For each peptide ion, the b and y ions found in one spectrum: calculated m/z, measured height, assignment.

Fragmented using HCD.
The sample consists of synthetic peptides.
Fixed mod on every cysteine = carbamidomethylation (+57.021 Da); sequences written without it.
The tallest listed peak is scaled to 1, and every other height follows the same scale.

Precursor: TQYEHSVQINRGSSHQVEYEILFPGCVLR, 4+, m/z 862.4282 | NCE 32
175.119 [0.07] "y1"
230.114 [0.19] "b2"
288.203 [0.02] "y2"
351.192 [0.20] "y6²⁺"
387.271 [0.02] "y3"
393.177 [0.04] "b3"
424.726 [0.04] "y7²⁺"
522.219 [0.02] "b4"
547.302 [0.03] "y4"
575.608 [0.02] "b15³⁺"
604.324 [0.12] "y5"
618.294 [0.34] "b16³⁺"
651.317 [0.14] "b17³⁺"
659.278 [0.05] "b5"
694.331 [0.44] "b18³⁺"
701.376 [1.00] "y6"
748.686 [0.12] "b19³⁺"
791.700 [0.32] "b20³⁺"
794.379 [0.02] "b14²⁺"
829.395 [0.04] "b21³⁺"
848.445 [0.60] "y7"
862.909 [0.28] "b15²⁺"
926.938 [0.24] "b16²⁺"
961.529 [0.39] "y8"
973.437 [0.04] "b8"
976.472 [0.11] "b17²⁺"
1040.993 [0.16] "b18²⁺"
1074.613 [0.12] "y9"
1122.525 [0.06] "b19²⁺"
1187.046 [0.25] "b20²⁺"
1203.655 [0.08] "y10"
1243.588 [0.09] "b21²⁺"
1366.719 [0.10] "y11"
1495.761 [0.05] "y12"
1594.830 [0.02] "y13"

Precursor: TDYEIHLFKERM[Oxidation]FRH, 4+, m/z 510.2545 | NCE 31
156.077 [0.17] "y1"
217.082 [0.29] "b2"
380.145 [0.01] "b3"
381.695 [0.02] "y5²⁺"
427.229 [0.04] "y9³⁺"
446.216 [0.02] "y6²⁺"
459.246 [0.01] "y3"
472.915 [0.18] "y10³⁺"
509.188 [0.01] "b4"
510.264 [0.17] "y7²⁺"
510.610 [0.29] "y11³⁺"
553.624 [0.18] "y12³⁺"
574.293 [0.01] "b9²⁺"
583.798 [0.18] "y8²⁺"
607.979 [1.00] "y13³⁺"
640.340 [0.35] "y9²⁺"
646.321 [0.55] "y14³⁺"
708.870 [0.31] "y10²⁺"
765.412 [0.16] "y11²⁺"
829.933 [0.09] "y12²⁺"

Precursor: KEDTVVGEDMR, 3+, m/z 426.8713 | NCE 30
175.119 [0.23] "y1"
258.145 [0.10] "b2"
306.159 [0.74] "y2"
373.172 [0.08] "b3"
421.186 [0.20] "y3"
474.219 [0.18] "b4"
550.229 [0.08] "y4"
573.288 [0.48] "b5"
607.250 [1.00] "y5"
706.319 [0.25] "y6"

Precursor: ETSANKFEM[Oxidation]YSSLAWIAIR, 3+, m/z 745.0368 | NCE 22
175.119 [0.09] "y1"
231.098 [0.04] "b2"
288.203 [0.27] "y2"
329.705 [0.06] "y5²⁺"
359.240 [0.28] "y3"
472.324 [0.47] "y4"
527.729 [0.05] "b9²⁺"
609.261 [0.06] "b10²⁺"
652.777 [0.23] "b11²⁺"
658.404 [0.91] "y5"
729.441 [1.00] "y6"
788.353 [0.34] "b14²⁺"
842.525 [0.22] "y7"
881.393 [0.16] "b15²⁺"
922.972 [0.15] "y15²⁺"
929.557 [0.42] "y8"
1002.006 [0.56] "y17²⁺"
1016.589 [0.26] "y9"

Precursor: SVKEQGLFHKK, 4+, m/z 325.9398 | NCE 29
147.113 [0.98] "y1"
187.108 [0.81] "b2"
206.637 [0.30] "y3²⁺"
275.208 [0.81] "y2"
280.171 [0.38] "y4²⁺"
365.224 [0.39] "y6²⁺"
372.217 [0.29] "y9³⁺"
405.240 [0.14] "y10³⁺"
412.267 [0.77] "y3"
493.775 [0.29] "y8²⁺"
557.822 [0.45] "y9²⁺"
559.335 [1.00] "y4"
729.441 [0.57] "y6"

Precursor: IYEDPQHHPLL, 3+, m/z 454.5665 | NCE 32
132.102 [0.35] "y1"
245.186 [0.19] "y2"
277.155 [0.24] "b2"
342.239 [0.56] "y3"
406.197 [0.04] "b3"
421.238 [1.00] "y7²⁺"
478.751 [0.33] "y8²⁺"
479.298 [0.17] "y4"
510.730 [0.08] "b8²⁺"
521.224 [0.07] "b4"
543.272 [0.28] "y9²⁺"
559.257 [0.24] "b9²⁺"
615.799 [0.04] "b10²⁺"
624.804 [0.67] "y10²⁺"
841.468 [0.65] "y7"
883.394 [0.05] "b7"
956.495 [0.24] "y8"
1020.453 [0.07] "b8"
1085.537 [0.07] "y9"